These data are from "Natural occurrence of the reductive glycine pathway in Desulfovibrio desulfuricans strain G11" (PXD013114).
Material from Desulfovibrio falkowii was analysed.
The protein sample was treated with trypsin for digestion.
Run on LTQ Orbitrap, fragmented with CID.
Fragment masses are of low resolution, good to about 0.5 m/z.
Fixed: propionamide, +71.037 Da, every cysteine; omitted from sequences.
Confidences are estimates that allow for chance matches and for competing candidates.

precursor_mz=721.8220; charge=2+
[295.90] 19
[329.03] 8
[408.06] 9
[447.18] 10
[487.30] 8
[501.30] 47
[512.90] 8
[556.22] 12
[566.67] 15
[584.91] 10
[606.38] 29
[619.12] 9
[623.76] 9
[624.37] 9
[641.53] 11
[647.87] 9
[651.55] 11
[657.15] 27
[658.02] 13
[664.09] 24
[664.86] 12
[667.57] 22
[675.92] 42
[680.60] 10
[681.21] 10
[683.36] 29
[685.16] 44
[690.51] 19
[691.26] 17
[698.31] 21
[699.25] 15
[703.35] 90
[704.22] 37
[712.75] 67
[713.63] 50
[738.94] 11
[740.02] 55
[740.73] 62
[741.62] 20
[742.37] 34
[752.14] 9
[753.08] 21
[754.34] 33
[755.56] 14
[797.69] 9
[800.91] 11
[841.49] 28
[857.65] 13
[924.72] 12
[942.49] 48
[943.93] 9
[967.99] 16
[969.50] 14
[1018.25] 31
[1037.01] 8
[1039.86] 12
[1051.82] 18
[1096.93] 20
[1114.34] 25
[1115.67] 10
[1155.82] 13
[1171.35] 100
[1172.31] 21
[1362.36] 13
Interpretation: PCNDTTGPEGAGPR
Estimated confidence: firm
Modified residues: only the fixed ones
Monoisotopic mass: 1441.6256 Da
Error: +2.7 ppm
Backbone bonds with an ion: 5 of 13
Measured neutral mass: 1441.629 Da
Order taken from the database: P1-D4, P8-A11, G12-R14
Peaks accounted for: y3 (329.03); b4 (501.30); y7 (683.36); b6-18 (685.16); b6 (703.35); b6 isotope (704.22); p-18(2+) (712.75); y8 (740.73); y8 isotope (741.62); b7-18 (742.37); y9 (841.49); y10 (942.49); b11 (1114.34); b12 or y12 (1171.35)